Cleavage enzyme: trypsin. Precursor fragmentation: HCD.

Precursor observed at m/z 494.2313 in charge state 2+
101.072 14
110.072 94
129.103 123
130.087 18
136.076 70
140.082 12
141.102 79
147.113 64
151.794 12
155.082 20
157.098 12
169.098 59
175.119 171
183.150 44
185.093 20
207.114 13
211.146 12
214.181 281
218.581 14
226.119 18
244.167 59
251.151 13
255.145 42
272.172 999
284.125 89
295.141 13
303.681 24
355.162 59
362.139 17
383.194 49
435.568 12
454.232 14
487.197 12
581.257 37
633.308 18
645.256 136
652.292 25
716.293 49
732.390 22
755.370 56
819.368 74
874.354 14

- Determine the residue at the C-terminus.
  The residue is arginine (R).

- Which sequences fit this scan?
  APGEVM[+15.9949]DPR
How sure: 98%
Runners-up: none in contention

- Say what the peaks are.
  141.102 [a2], 155.082 [int PG], 169.098 [b2], 175.119 [y1], 226.119 [b3], 255.145 [y2-NH3], 272.172 [y2], 284.125 [int PGE], 355.162 [b4], 362.139 [int VM[+15.9949]D], 383.194 [int PGEV], 454.232 [b5], 633.308 [y5], 645.256 [int PGEVM[+15.9949]D], 652.292 [b7-CH4SO], 716.293 [b7], 755.370 [y7-CH4SO], 819.368 [y7]

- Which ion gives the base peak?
  The peak at m/z 272.172 is y2: the last 2 residues (PR), charge 1+.

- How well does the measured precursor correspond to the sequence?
  Theoretical m/z 494.2318; mass error -1.1 ppm.